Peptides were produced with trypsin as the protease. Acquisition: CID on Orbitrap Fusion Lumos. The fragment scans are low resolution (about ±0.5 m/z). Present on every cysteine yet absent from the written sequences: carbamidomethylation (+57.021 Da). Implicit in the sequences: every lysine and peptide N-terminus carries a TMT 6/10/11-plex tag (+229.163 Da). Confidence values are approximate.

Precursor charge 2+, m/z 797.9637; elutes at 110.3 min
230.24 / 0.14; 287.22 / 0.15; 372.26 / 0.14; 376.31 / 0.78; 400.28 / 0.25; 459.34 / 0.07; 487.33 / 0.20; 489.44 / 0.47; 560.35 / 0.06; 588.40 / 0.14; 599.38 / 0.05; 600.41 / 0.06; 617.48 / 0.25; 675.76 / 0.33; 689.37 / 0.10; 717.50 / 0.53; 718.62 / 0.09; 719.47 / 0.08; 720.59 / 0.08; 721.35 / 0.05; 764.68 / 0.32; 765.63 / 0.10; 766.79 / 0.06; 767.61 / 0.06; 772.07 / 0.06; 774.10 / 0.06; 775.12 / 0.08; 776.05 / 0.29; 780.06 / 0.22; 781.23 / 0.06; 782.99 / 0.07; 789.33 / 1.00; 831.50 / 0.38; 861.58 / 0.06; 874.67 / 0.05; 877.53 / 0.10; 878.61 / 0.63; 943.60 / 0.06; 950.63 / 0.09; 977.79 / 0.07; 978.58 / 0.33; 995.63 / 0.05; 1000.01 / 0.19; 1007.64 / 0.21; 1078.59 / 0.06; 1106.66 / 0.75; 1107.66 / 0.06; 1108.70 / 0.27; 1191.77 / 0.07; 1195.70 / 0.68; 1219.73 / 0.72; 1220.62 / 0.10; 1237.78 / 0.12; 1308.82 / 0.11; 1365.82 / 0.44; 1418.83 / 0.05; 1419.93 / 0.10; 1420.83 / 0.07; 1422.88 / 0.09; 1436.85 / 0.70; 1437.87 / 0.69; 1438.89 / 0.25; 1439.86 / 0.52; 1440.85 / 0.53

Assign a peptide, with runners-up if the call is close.
GLSTENFQIK [0.99]

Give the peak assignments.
{"b1": 287.22, "a2": 372.26, "y1": 376.31, "b2": 400.28, "a3": 459.34, "b3": 487.33, "y2": 489.44, "a4": 560.35, "b4": 588.40, "y3-H2O": 599.38, "y3-NH3": 600.41, "y3": 617.48, "b5": 717.50, "b5 M+1": 718.62, "y4": 764.68, "y4 M+1": 765.63, "p-H2O(2+)": 789.33, "b6": 831.50, "y5-NH3": 861.58, "y5": 878.61, "a7": 950.63, "b7": 978.58, "y6": 1007.64, "a8": 1078.59, "b8": 1106.66, "b8 M+1": 1107.66, "y7": 1108.70, "a9": 1191.77, "y8": 1195.70, "b9": 1219.73, "b9 M+1": 1220.62, "y9": 1308.82}

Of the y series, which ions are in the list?
y1, y2, y3, y4, y5, y6, y7, y8 and y9.